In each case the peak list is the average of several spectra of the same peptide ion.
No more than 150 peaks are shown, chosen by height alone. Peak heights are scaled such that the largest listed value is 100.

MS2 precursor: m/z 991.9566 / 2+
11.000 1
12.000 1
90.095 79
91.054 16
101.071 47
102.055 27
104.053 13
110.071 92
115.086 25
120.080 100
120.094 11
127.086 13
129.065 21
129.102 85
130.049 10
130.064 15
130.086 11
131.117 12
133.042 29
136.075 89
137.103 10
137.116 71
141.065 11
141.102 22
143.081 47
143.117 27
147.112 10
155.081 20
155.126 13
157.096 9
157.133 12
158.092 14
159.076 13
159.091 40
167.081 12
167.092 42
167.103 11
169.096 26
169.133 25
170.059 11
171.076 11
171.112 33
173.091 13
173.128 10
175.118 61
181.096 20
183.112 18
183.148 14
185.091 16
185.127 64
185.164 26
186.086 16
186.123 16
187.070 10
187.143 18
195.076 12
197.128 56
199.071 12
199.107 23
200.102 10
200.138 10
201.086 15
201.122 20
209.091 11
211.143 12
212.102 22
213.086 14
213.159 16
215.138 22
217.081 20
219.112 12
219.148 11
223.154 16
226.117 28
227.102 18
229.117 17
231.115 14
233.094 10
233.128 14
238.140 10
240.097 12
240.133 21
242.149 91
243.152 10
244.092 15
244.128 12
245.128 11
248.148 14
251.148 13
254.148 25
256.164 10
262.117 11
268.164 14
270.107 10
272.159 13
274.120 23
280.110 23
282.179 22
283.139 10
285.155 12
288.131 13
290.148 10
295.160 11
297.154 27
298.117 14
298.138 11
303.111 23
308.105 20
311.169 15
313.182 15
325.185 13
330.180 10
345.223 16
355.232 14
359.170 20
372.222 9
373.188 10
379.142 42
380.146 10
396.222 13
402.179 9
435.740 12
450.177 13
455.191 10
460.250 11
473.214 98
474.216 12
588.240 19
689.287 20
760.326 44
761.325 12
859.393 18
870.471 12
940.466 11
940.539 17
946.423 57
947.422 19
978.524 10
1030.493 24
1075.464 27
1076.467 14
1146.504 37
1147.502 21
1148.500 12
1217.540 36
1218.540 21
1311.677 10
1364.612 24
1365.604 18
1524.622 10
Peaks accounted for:
| m/z | ion |
|---|---|
| 143.081 | b2 +AA |
| 242.149 | b3 +V |
| 355.232 | b4 +L |
| 946.423 | y7-NH3 |
| 115.086 | a2 |
| 101.071 | Q immonium |
| 102.055 | E immonium |
| 120.080 | F immonium |
| 133.042 | C(cam) immonium |
| 243.152 | b3 13C |
| 947.422 | y7-NH3 13C |
Call: AAVLC[Carbamidomethyl]FAAESVATD[Carbamidomethyl]C[Carbamidomethyl]QR[Carbamidomethyl]
Reliability: less likely, 30%
Not ruled out: AAVLC[Carbamidomethyl]FAAE[Carbamidomethyl]SVATDC[Carbamidomethyl]QR[Carbamidomethyl] [less likely, 30%]
These differ only in where the modification sits.

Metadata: Sample species: Escherichia coli. Fragmented using HCD.